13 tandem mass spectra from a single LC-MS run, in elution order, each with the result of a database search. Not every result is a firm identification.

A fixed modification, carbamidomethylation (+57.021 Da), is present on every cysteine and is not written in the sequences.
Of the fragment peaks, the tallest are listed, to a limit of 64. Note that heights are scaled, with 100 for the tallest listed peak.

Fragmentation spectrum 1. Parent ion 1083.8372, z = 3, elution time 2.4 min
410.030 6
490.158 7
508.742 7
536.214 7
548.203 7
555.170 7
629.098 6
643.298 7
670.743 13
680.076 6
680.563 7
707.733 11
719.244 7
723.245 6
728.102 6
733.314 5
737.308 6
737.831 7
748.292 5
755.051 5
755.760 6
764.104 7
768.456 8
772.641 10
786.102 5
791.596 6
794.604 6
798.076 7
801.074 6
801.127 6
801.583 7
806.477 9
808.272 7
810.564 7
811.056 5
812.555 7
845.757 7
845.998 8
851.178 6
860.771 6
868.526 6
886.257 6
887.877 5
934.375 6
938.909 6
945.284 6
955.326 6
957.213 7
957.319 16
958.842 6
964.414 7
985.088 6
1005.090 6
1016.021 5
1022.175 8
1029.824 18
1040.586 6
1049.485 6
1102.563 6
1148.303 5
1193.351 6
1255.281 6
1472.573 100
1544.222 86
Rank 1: no confident match

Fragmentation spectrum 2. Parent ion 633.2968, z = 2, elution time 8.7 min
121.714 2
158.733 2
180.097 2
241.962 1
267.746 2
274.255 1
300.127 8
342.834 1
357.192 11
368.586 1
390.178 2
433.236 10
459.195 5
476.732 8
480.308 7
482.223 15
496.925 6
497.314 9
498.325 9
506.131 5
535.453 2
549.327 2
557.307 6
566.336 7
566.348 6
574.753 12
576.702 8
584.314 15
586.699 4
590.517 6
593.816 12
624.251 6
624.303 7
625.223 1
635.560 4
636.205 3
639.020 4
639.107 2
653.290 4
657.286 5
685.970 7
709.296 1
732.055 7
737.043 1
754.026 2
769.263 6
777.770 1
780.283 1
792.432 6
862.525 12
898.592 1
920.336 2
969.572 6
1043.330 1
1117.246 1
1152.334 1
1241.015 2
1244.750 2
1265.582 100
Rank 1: not identified

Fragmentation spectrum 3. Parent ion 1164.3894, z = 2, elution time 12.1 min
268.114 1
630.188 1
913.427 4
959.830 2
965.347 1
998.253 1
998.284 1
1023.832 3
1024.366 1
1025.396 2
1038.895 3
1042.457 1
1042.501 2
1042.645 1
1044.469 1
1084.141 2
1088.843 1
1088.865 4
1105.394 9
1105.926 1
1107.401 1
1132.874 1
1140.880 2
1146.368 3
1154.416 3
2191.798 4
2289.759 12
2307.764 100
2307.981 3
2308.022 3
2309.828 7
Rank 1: unknown

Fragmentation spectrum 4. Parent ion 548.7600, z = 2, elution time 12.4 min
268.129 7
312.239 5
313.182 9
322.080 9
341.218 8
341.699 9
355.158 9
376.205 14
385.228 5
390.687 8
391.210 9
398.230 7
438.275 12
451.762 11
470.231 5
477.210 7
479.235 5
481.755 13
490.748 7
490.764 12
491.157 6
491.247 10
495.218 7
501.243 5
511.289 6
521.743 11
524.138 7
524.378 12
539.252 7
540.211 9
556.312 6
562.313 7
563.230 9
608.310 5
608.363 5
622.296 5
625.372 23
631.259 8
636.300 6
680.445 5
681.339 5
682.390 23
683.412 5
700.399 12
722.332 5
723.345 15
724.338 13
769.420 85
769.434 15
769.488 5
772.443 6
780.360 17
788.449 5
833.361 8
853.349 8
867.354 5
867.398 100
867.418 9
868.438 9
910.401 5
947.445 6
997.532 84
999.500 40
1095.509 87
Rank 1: no peptide assigned

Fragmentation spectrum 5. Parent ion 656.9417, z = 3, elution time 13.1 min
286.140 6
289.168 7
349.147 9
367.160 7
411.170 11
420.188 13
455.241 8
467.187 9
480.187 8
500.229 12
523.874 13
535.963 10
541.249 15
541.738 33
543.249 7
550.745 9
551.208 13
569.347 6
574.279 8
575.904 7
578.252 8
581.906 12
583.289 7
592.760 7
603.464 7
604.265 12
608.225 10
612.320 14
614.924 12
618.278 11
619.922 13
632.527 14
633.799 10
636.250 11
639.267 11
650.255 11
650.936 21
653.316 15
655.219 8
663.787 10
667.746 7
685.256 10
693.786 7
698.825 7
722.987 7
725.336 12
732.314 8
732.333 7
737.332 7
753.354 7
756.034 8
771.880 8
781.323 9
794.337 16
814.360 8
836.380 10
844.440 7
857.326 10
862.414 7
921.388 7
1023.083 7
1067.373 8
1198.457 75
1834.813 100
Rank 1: QPASAQSTPSTT[Phospho]PHSS[Phospho]PK - more likely than not, 65% or QPASAQSTPST[Phospho]TPHSS[Phospho]PK - less likely, 5% or QPASAQSTPSTT[Phospho]PHS[Phospho]SPK - less likely, 5% or QPASAQSTPS[Phospho]TTPHSS[Phospho]PK - less likely, 5%
Peak labels for the first candidate:
int(STP) 286.140
b4-NH3 367.160
y3 411.170
y4-H2O 480.187
y10-H3PO4++ 550.745
y9++ 551.208
y16+++ 581.906
b6 583.289
y11++ 650.255
parent-H2O+++ 650.936
y12-NH3++ 685.256
y12++ 693.786
y6 732.314
b8-H2O 753.354
b16-H3PO4++ 814.360
y10 1198.457

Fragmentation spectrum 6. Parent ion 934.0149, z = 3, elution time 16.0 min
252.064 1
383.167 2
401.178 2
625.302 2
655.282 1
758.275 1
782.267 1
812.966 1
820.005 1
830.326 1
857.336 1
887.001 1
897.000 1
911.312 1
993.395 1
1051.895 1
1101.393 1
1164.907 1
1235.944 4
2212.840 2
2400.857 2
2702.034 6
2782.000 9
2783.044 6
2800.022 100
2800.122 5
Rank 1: NNTAAET[Phospho]EDDESDGEDRGGGTSGS[Phospho]LR - less likely, 35% or NNTAAET[Phospho]EDDESDGEDRGGGTS[Phospho]GSLR - less likely, 30% or NNTAAET[Phospho]EDDES[Phospho]DGEDRGGGTSGSLR - less likely, 10% or NNTAAET[Phospho]EDDESDGEDRGGGT[Phospho]SGSLR - less likely, 10%
Peak labels for the first candidate:
b4-H2O 383.167
b4 401.178
b7 782.267
y16++ 830.326
b8 911.312
b21++ 1101.393
y21++ 1164.907
y23++ 1235.944
parent 2800.022

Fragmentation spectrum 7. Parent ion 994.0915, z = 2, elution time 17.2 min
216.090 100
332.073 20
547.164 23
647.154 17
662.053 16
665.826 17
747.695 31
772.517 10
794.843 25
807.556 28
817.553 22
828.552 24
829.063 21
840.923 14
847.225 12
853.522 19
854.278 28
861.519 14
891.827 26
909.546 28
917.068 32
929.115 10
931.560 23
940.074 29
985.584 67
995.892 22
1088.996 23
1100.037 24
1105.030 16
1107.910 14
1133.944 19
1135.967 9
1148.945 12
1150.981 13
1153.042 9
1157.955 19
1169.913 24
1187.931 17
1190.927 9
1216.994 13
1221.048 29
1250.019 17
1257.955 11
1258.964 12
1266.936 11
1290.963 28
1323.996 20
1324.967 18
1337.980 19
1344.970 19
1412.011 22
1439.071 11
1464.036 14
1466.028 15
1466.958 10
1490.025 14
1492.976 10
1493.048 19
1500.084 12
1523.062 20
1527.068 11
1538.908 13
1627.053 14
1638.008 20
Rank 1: IRHPSLGGLPIKSLEEIK - about even, 60%
Peak labels:
b9 931.560
parent-NH3++ 985.584

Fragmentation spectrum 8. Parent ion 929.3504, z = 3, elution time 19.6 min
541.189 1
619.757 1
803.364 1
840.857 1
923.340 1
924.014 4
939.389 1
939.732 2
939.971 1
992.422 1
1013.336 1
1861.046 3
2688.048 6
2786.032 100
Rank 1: SSDVHSSGSSDAHMDASGPSDS[Phospho]DMPSR - less likely, 10% or SSDVHSSGSSDAHMDASGPSDSDMPS[Phospho]R - less likely, 10% or SSDVHSSGSSDAHMDASGPS[Phospho]DSDMPSR - less likely, 10% or SSDVHSSGSSDAHMDAS[Phospho]GPSDSDMPSR - less likely, 5%
Peak labels for the first candidate:
parent-H2O+++ 923.340
parent 2786.032

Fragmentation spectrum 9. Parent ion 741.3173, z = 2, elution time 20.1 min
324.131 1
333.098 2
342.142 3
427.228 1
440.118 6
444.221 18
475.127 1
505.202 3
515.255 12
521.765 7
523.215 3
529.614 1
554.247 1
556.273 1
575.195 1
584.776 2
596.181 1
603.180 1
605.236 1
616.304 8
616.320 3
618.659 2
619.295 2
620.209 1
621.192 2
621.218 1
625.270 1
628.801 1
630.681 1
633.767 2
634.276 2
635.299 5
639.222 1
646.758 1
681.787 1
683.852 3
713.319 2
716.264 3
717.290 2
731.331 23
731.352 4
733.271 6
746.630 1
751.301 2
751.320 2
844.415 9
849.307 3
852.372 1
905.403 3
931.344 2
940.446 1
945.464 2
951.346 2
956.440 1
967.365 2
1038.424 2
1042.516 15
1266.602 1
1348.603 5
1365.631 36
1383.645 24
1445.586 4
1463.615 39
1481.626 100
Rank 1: no peptide assigned

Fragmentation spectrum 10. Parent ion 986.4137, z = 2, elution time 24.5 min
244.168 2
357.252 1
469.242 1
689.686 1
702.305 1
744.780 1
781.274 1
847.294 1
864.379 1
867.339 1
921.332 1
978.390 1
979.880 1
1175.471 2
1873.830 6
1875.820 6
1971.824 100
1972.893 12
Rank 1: VASETHS[Phospho]EGSEYEELPK - less likely, 35% or VAS[Phospho]ETHSEGSEYEELPK - less likely, 25% or VASET[Phospho]HSEGSEYEELPK - less likely, 20% or VASETHSEGS[Phospho]EYEELPK - less likely, 5%
Peak labels for the first candidate:
y2 244.168
y3 357.252
b16-H3PO4++ 864.379
b8 921.332
parent 1971.824

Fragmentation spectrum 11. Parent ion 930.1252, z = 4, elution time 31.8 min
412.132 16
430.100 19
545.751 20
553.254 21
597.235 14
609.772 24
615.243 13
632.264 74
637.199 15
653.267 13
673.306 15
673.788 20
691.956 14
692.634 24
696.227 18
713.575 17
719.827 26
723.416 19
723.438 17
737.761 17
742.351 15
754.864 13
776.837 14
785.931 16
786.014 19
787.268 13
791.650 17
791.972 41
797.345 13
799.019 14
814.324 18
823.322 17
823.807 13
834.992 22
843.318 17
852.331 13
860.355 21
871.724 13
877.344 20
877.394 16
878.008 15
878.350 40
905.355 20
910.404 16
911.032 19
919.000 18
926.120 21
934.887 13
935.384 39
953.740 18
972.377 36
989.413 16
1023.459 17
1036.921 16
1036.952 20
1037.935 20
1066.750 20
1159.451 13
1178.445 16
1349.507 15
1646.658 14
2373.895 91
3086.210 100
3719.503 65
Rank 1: QGSGSSQPMEVQEGY[Phospho]GFGSGDDPY[Phospho]SSAEPHVSGVK - highly likely, 85%
Bond coverage: 7 of 34; Order not shown by the fragments: Q1-Q7, P8-M9, E10-V11, Q12-E13, G14-F17, G18-D21, D22-E28, P29-K35
Peak labels:
int(EGY[Phospho]) 430.100
b7-NH3 615.243
b7 632.264
y7 723.416
y14++ 776.837
y22+++ 791.650
b9 860.355
y24+++ 877.344
y18++ 934.887
b10-NH3 972.377
y22-NH3++ 1178.445
y28 3086.210

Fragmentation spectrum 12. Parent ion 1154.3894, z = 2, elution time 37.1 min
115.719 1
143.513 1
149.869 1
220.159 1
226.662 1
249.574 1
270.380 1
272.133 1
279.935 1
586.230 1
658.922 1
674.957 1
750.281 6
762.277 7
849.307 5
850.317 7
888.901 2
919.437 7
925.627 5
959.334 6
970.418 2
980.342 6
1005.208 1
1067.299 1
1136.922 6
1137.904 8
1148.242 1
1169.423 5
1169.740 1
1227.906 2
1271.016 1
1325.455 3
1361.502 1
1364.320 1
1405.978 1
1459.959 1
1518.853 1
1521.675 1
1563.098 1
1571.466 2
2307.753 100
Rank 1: SMGYDDLDY[Phospho]GMMSDY[Phospho]GTAR - less likely, 25% or SMGY[Phospho]DDLDYGMMSDY[Phospho]GTAR - less likely, 20% or S[Phospho]MGYDDLDYGMMSDY[Phospho]GTAR - less likely, 5%
Peak labels for the first candidate:
y6 762.277
y7 849.307
y8 980.342

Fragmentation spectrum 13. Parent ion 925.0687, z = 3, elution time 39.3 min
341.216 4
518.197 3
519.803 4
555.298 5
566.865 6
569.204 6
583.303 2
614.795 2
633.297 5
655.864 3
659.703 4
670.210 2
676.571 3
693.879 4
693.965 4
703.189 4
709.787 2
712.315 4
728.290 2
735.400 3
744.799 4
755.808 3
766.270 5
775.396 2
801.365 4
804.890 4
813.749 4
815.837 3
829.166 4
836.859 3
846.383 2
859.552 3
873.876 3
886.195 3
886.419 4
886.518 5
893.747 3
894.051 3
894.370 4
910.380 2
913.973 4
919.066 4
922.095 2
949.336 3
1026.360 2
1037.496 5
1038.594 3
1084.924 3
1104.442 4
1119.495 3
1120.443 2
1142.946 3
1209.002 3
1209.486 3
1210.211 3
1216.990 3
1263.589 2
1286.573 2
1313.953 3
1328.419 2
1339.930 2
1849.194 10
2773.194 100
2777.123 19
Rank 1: no peptide assigned

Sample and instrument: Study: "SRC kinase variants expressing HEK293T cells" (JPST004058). Material from Homo sapiens was analysed. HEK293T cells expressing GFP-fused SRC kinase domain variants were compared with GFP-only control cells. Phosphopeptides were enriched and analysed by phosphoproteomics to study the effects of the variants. Conditions of this sample: strain: HEK293T; material: cell lysate; extract: TiO2 phosphopeptide enrichment. Peptides were generated by digestion with trypsin.